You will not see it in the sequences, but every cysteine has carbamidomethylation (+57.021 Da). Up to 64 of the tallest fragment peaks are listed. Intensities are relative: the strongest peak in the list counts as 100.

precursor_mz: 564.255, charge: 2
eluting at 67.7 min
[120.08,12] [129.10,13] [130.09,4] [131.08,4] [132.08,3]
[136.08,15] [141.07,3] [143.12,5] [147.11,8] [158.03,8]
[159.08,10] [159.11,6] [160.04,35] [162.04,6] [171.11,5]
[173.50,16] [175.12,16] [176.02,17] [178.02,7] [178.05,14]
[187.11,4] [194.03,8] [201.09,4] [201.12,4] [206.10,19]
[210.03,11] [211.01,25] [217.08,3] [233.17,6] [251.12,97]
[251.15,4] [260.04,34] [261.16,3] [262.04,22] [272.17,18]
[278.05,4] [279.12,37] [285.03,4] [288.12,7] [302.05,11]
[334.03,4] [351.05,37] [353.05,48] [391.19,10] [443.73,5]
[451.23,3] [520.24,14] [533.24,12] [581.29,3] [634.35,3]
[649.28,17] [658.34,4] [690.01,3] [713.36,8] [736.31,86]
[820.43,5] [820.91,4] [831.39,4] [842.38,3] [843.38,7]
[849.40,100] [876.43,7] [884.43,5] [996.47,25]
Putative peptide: MFLSEESER
Probability correct: 0.99
Theoretical neutral mass: 1126.4965 Da
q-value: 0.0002
Protein match: C-type lectin domain family 12 member A (Clec12a, Q504P2)
Protein positions: 207-215
Organism: Mus musculus
Neutral mass: 1126.495 Da
Order not fixed by the main ion series: S7-E8
Matched peaks: y(1) 175.12 | y(3) 391.19 | y(4) 520.24 | y(5) 649.28 | y(6) 736.31 | y(7) 849.40 | y(8) 996.47 | b(2) 279.12 | y(7)-H2O 831.39 | a(2) 251.12 | int. LS 201.12 | int. SE 217.08 | int. FL-CO 233.17 | int. FL 261.16 | Imm-F 120.08

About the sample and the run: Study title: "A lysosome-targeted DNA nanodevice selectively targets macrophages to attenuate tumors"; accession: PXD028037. Derived from Mus musculus. Enzyme: trypsin. Instrument used: Orbitrap Fusion Lumos. Fragmentation used: HCD.